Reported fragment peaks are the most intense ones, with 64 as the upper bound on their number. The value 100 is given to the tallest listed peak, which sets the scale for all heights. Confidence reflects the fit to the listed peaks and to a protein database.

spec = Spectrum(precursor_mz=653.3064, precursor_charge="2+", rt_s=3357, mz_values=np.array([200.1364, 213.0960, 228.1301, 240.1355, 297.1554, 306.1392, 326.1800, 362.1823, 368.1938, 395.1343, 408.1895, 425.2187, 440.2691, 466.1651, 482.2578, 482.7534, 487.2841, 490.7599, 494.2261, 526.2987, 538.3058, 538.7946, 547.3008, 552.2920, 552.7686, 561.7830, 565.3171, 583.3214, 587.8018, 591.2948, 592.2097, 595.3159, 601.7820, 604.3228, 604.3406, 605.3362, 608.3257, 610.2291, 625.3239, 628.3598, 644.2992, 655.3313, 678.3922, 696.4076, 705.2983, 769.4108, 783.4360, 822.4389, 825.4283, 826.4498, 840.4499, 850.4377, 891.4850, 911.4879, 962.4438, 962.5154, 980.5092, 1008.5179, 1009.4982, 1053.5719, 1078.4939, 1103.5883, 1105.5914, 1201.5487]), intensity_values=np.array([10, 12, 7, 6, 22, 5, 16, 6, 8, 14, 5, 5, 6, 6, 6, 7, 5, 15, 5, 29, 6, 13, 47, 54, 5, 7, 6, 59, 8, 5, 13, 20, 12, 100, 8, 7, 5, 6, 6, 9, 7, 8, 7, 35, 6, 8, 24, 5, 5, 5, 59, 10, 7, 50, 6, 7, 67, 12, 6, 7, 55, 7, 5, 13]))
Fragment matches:
- 604.3228: p-H3PO4^2
- 980.5092: y11-H3PO4
- 840.4499: y9
- 583.3214: y6
- 1078.4939: y11
- 911.4879: y10
- 547.3008: y12-H3PO4^2
- 696.4076: y7
- 526.2987: y5
- 783.4360: y8
- 297.1554: b3-H3PO4
- 326.1800: y3
- 490.7599: y11-H3PO4^2
- 395.1343: b3
- 592.2097: b6-H2O
- 213.0960: y2
- 200.1364: a2
- 368.1938: b4-H3PO4
- 678.3922: y7-H2O
- 644.2992: p-H2O^2
- 228.1301: b2
- 962.4438: b10-H2O
- 705.2983: b7-H2O
- 466.1651: b4
- 565.3171: y6-H2O
- 610.2291: b6
- 625.3239: b7-H3PO4
- 822.4389: y9-H2O
- 425.2187: b5-H3PO4
Proposed peptides: {"NIS[+79.9663]AGSLGSLLGH": "99%"}
Molecular formula: C52H89N16O21P | Share of listed intensity explained: 69% | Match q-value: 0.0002 | Protein: Anion exchange protein 2 (SLC4A2, P04920) | Protein's organism: Homo sapiens | Neutral mass: 1304.598 Da | Cleavage: one end was not made by the enzyme | Residues whose order the peaks leave open: N1-I2, S9-L10, G12-H13

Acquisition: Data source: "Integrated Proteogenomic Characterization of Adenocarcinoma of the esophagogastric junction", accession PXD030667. organism=Homo sapiens. Digestion protease: trypsin. Acquired on autoflex.